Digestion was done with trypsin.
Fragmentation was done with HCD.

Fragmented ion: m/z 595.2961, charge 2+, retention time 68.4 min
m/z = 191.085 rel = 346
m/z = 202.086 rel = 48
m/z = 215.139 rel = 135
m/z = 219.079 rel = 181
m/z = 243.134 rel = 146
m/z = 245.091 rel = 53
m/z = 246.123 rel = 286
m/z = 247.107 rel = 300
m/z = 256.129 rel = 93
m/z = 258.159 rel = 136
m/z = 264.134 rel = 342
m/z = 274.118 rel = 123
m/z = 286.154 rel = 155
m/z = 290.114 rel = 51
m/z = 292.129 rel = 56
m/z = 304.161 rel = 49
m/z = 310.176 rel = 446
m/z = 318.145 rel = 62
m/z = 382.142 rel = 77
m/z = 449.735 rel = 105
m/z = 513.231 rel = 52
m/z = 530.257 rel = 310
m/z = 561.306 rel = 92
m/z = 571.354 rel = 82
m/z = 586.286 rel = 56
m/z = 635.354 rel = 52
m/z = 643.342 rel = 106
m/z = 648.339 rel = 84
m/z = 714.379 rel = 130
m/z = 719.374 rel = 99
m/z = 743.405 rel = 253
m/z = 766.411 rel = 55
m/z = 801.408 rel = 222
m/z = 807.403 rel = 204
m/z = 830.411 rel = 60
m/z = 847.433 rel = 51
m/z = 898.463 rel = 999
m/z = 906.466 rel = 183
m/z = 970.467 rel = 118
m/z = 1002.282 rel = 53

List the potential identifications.
QYPSALPEER - near certain

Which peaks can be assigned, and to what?
256.129 = internal PSA | 264.134 = a_2 | 274.118 = b_2-H2O | 286.154 = y_2-H2O | 292.129 = b_2 | 304.161 = y_2 | 449.735 = y_8++ | 513.231 = y_4-NH3 | 530.257 = y_4 | 586.286 = prec-H2O++ | 643.342 = y_5 | 714.379 = y_6 | 801.408 = y_7 | 898.463 = y_8
Probably co-isolated: M[Oxidation]AYGDTIM[Oxidation]VR (2+), giving 219.079 = b_2 | 382.142 = b_3 | 635.354 = y_5 | 807.403 = y_7 | 970.467 = y_8